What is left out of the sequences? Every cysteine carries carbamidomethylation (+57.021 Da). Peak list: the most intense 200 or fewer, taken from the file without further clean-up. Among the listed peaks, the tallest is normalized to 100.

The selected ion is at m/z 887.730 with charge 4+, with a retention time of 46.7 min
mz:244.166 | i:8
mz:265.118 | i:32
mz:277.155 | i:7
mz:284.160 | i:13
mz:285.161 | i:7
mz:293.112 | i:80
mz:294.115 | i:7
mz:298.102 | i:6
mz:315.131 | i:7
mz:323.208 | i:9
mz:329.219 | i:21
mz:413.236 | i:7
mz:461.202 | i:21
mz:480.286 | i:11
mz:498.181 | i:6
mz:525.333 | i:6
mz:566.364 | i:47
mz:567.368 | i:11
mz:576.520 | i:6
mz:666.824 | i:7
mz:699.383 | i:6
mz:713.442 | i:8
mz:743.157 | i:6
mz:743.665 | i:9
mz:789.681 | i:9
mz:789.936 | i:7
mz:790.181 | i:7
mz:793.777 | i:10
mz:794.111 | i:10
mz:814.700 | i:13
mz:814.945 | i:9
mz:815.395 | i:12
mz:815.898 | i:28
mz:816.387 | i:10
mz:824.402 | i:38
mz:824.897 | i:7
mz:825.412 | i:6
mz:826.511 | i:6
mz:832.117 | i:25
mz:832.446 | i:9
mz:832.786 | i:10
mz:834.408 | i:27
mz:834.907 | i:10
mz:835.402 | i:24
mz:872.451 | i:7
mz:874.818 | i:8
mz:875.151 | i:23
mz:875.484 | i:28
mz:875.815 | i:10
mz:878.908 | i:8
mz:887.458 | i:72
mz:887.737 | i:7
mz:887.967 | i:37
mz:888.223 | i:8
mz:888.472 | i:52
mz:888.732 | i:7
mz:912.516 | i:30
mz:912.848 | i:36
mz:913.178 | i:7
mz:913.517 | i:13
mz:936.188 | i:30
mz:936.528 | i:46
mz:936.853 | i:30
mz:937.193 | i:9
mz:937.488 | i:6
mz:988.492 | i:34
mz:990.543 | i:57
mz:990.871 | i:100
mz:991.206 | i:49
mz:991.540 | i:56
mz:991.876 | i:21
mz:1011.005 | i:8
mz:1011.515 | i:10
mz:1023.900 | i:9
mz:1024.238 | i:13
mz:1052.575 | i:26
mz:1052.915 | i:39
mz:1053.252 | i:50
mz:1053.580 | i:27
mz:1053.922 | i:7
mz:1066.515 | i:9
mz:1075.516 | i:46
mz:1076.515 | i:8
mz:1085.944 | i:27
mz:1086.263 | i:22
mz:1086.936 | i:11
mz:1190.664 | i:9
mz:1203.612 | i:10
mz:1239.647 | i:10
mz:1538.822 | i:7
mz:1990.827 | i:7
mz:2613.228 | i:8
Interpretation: YEVSVYALKDTLTSRPAQGVVTTLENVSPPRR with an M+1 precursor (highly likely)
Modified residues: none | Molecular formula: C156H256N44O50 | Theoretical neutral mass: 3545.8842 Da | Organism: Homo sapiens | Residues the ladder does not order: Y1-E2, S4-V5, T11-E25, N26-S28, P29-R32
Fragment ions: 525.333 (y4) | 413.236 (y7^2 +NVS) | 793.777 (y22^3) | 832.117 (y23^3 +D) | 874.818 (y24^3 +K) | 912.516 (y25^3 +L) | 936.188 (y26^3 +A) | 990.543 (y27^3 +Y) | 1052.575 (y29^3 +SV) | 789.681 (y29^4) | 293.112 (b2 +YE) | 937.488 (y8-17) | 461.202 (b4-18) | 265.118 (a2) | 284.160 (int VSP) | 294.115 (b2 isotope) | 789.936 (y29^4 isotope) | 790.181 (y29^4 2nd isotope) | 794.111 (y22^3 isotope) | 832.446 (y23^3 isotope) | 832.786 (y23^3 2nd isotope) | 875.151 (y24^3 isotope) | 875.484 (y24^3 2nd isotope) | 875.815 (y24^3 3rd isotope) | 912.848 (y25^3 isotope) | 913.178 (y25^3 2nd isotope) | 913.517 (y25^3 3rd isotope) | 936.528 (y26^3 isotope) | 990.871 (y27^3 isotope) | 991.206 (y27^3 2nd isotope) | 991.540 (y27^3 3rd isotope) | 1052.915 (y29^3 isotope) | 1053.252 (y29^3 2nd isotope) | 1053.580 (y29^3 3rd isotope)

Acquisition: Sample: Homo sapiens. Experimental condition: material: lung tissue; clinical group: adjacent non-tumor lung; method: label-free LC-MS/MS, Q Exactive, basic reversed-phase fractionation; fraction: bRPLC fraction 06. The peptides result from digestion with trypsin. Fragmentation technique: HCD.